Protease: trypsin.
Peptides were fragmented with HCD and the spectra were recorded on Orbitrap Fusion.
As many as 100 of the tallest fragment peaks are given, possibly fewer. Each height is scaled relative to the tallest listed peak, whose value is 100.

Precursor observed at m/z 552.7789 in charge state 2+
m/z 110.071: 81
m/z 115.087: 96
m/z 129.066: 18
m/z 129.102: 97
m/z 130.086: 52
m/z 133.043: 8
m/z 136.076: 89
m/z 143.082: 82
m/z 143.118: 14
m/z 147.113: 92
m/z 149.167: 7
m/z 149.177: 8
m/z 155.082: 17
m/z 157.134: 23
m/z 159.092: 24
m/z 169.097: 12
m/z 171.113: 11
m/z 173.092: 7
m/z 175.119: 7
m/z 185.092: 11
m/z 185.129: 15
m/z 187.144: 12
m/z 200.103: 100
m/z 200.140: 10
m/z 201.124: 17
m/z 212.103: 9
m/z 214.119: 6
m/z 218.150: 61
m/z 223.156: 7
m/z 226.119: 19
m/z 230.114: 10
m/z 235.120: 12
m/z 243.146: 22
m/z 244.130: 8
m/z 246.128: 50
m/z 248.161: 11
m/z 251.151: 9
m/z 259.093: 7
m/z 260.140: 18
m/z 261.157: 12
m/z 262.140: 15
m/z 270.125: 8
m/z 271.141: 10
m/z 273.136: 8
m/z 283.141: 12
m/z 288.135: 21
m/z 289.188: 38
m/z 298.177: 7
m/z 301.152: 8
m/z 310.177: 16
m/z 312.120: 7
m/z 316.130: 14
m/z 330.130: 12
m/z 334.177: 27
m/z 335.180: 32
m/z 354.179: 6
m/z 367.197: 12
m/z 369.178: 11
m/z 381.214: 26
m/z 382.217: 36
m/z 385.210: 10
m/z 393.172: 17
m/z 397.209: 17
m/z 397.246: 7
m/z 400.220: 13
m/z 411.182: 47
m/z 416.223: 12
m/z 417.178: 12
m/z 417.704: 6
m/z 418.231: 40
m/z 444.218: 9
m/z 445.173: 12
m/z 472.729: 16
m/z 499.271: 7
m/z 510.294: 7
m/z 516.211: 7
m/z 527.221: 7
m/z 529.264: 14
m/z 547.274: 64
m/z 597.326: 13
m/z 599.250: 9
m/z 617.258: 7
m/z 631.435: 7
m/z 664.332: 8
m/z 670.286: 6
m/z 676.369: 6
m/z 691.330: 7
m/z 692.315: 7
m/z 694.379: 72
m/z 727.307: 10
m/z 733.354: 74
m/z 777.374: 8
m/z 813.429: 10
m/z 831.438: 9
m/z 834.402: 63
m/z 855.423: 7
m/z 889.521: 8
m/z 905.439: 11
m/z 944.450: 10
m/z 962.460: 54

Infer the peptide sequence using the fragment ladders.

Taking the precursor at m/z 552.7789 with its charge of 2+, we get a neutral mass of 1103.543 Da.

The y series is read from the C-terminus and starts from water plus a proton (19.018):
y1 147.113: +128.095 = K
y2 310.177: +163.064 = Y
y3 397.209: +87.032 = S
y4 510.294: +113.085 = L/I
y5 597.326: +87.032 = S
y6 694.379: +97.053 = P
y7 831.438: +137.059 = H
From the end of the y ladder to the whole peptide (MH+): 273.11 = a gap consistent with C(+57.02) + L/I, or S + W

The steps fix (273.11 Da)HPSLSYK, where a mass stands for residues that they leave open. L stands for leucine or isoleucine, which have the same mass.

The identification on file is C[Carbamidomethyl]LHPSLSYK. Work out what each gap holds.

273.11: C[Carbamidomethyl]L, 273.115 by calculation
Peptide mass: 1103.543 Da (calculated).

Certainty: confident, 99%
Identified fragments: 110.071 [immonium H]; 129.102 [y1-H2O+]; 130.086 [y1-NH3+]; 133.043 [a1+]; 136.076 [immonium Y]; 147.113 [y1+]; 246.128 [a2+]; 298.177 [PSL internal]; 310.177 [y2+]; 385.210 [PSLS internal]; 393.172 [b3-H2O+]; 397.209 [y3+]; 411.182 [b3+]; 416.223 [y7++]; 510.294 [y4+]; 597.326 [y5+]; 676.369 [y6-H2O+]; 694.379 [y6+]; 777.374 [b7-H2O+]; 813.429 [y7-H2O+]; 831.438 [y7+]
Probable co-eluting peptide: AAGATWEEAAK, 2+, precursor 552.77. Ions: 143.082 [b2+]; 200.103 [b3+]; 218.150 [y2+]; 271.141 [b4+]; 289.188 [y3+]; 418.231 [y4+]; 547.274 [y5+]; 733.354 [y6+]; 834.402 [y7+]; 905.439 [y8+]; 962.460 [y9+]